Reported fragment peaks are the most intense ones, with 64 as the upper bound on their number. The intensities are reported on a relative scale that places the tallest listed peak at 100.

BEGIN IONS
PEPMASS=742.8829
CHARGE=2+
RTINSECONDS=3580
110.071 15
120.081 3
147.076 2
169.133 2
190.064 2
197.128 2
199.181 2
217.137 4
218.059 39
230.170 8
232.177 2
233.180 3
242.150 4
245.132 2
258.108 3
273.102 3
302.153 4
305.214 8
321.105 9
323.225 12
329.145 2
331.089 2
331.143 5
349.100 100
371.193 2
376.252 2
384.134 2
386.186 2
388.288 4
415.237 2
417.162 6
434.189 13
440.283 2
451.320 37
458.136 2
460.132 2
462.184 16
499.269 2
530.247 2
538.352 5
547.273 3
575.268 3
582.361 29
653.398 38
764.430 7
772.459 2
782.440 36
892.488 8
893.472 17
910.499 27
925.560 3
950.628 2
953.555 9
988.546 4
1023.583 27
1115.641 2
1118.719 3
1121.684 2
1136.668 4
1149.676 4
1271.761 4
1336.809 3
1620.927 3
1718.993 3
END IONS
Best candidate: C[Carbamidomethyl]GMILQEAMK[TMTpro]
Certainty: firm
Other candidates: n/a
Calculated mass: 1483.7522 Da
Error: -0.6 ppm
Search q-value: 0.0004
Fragment ions: 190.064 [a2] | 217.137 [internal MI-CO] | 218.059 [b2] | 242.150 [internal LQ] | 245.132 [internal MI] | 258.108 [internal QE] | 302.153 [internal GMI] | 305.214 [cleaved tag] | 321.105 [a3] | 329.145 [internal QEA] | 331.089 [b3-H2O] | 349.100 [b3] | 371.193 [internal LQE] | 415.237 [internal GMIL] | 434.189 [a4] | 451.320 [y1] | 462.184 [b4] | 547.273 [a5] | 575.268 [b5] | 582.361 [y2] | 653.398 [y3] | 764.430 [y4-H2O] | 782.440 [y4] | 892.488 [y5-H2O] | 893.472 [y5-NH3] | 910.499 [y5] | 1023.583 [y6] | 1136.668 [y7]

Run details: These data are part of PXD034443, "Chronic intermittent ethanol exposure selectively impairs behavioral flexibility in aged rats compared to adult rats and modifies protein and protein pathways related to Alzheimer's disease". Species sampled: Rattus norvegicus. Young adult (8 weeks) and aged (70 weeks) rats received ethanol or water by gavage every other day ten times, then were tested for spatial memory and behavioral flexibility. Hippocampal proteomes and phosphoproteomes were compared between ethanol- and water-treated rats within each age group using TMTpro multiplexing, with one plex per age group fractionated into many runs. The sample: material: hippocampus; time: young adult (8 weeks old at start); tmt mix: ethanol gavage and water gavage rats; fraction: 21. Digestion: trypsin. MS/MS acquired on Q Exactive HF.